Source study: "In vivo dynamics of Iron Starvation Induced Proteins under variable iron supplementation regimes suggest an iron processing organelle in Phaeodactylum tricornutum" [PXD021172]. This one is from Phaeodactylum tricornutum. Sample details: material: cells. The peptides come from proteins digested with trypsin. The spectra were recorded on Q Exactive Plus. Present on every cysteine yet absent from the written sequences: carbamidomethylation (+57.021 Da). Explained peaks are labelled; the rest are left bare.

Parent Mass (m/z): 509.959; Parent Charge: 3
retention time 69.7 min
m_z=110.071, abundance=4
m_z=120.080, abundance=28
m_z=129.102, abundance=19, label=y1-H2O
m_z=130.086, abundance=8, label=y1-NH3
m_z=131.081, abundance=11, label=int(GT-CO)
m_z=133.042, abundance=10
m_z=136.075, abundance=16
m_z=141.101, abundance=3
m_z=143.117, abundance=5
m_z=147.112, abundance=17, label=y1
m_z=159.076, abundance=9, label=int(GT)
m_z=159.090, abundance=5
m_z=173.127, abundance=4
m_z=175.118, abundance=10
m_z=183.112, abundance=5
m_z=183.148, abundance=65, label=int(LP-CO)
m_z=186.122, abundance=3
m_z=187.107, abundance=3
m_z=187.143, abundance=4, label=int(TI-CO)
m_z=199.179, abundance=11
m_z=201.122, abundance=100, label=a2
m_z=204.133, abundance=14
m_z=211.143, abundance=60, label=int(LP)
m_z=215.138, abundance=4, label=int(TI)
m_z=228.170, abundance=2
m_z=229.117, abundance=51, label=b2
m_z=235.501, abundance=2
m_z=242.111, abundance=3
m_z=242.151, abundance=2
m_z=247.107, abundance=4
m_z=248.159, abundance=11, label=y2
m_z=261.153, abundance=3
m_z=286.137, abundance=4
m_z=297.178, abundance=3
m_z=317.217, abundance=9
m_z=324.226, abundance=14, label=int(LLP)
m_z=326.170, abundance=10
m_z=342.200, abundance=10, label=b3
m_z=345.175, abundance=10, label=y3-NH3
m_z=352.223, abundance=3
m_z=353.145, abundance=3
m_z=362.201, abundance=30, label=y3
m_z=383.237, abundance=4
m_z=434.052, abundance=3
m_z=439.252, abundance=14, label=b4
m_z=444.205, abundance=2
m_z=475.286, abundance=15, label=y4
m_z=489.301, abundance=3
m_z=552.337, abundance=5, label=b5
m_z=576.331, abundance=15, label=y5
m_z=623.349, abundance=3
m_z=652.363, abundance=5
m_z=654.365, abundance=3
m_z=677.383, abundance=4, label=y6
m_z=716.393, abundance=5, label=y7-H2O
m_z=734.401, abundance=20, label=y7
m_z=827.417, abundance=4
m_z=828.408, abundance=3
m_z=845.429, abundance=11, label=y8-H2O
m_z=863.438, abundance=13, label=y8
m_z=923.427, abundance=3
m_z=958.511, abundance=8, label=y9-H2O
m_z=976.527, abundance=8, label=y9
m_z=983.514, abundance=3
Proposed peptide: DLLPLIEGTTINTK (very strong)
Modified residues: none
Chemical formula: C68H118N16O23
Monoisotopic mass: 1526.8556 Da
Intensity explained: 73%
Bonds covered: 12 of 13
Protein match: ATP-dependent protease ATPase subunit HslU (PHATR_41790, B5Y4Z9)
Measured neutral mass: 1526.855 Da